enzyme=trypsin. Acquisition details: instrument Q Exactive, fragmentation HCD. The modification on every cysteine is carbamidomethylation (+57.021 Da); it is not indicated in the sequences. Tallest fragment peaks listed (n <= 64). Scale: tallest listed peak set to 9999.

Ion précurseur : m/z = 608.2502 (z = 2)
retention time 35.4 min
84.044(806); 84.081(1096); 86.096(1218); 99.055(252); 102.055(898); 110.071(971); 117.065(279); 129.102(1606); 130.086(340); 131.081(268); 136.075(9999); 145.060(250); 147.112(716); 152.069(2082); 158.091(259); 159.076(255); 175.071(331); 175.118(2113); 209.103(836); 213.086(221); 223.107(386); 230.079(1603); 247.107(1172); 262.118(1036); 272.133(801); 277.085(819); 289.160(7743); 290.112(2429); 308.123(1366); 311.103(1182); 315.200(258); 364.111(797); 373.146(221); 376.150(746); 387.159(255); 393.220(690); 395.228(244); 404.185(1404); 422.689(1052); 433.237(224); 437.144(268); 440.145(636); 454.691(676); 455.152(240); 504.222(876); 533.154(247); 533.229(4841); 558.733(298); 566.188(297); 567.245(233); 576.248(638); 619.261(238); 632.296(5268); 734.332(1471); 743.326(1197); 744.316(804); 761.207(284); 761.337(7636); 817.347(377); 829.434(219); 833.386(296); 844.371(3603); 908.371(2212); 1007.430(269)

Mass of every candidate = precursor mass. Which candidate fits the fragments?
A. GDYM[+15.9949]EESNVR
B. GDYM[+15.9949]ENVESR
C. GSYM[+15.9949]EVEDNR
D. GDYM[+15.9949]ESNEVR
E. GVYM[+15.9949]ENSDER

Option C. The b and y ion matches total 1 for A, 1 for B, 11 for C, 1 for D and 1 for E.

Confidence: almost certain
Peak identities:
| m/z | ion |
|---|---|
| 84.044 | imm(E-H2O) |
| 102.055 | imm(E) |
| 117.065 | a2 |
| 136.075 | imm(Y) |
| 145.060 | b2 |
| 158.091 | y1-NH3 |
| 175.118 | y1 |
| 272.133 | y2-NH3 |
| 277.085 | M[+15.9949]E internal |
| 289.160 | y2 |
| 290.112 | b3-H2O |
| 308.123 | b3 |
| 311.103 | YM[+15.9949] internal |
| 376.150 | M[+15.9949]EV internal |
| 387.159 | y3-NH3 |
| 404.185 | y3 |
| 422.689 | y7-CH4SO^2+ |
| 437.144 | b4-H2O |
| 440.145 | YM[+15.9949]E internal |
| 454.691 | y7^2+ |
| 455.152 | b4 |
| 533.229 | y4 |
| 566.188 | b5-H2O |
| 576.248 | p-CH4SO^2+ |
| 632.296 | y5 |
| 743.326 | y6-H2O |
| 744.316 | y6-NH3 |
| 761.337 | y6 |
| 844.371 | y7-CH4SO |
| 908.371 | y7 |
| 1007.430 | y8-CH4SO |